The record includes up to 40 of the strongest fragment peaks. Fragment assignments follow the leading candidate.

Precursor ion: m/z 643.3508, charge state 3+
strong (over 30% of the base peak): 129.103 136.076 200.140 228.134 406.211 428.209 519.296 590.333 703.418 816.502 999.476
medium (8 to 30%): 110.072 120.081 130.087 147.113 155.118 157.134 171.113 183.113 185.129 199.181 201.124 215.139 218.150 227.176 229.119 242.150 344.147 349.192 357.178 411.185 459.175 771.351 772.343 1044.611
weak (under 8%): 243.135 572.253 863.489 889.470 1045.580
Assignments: 147.113 y1, 218.150 y2, 349.192 y3, 406.211 y4, 519.296 y5, 590.333 y6, 703.418 y7, 816.502 y8, 1044.611 y10, 228.134 b2, 357.178 b3, 428.209 b4, 771.351 b7, 129.103 y1-H2O, 130.087 y1-NH3, 201.124 y2-NH3, 411.185 b4-NH3, 200.140 a2, 157.134 AL-CO internal, 171.113 LG internal, 185.129 AL internal, 199.181 II-CO internal, 215.139 IE-CO internal, 227.176 II internal, 229.119 LD internal, 242.150 ALG internal, 243.135 IE internal, 344.147 LDD internal, 459.175 DDLD internal
Interpretation: NIEALDDLDIIIALGMAK [secure]
Formula: C85H146N20O28S | Matched intensity: 82% | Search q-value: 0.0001 | Source protein: Putative ATP-dependent helicase YeeB (yeeB, O34469) | Position in protein: 323-340 | Residues the ladder does not order: N1-I2, L5-D7, D9-I10

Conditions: Material from Bacillus subtilis subsp. subtilis str. 168 was analysed. Conditions of this sample: strain: 168. Digested with trypsin. Source instrument: Q Exactive.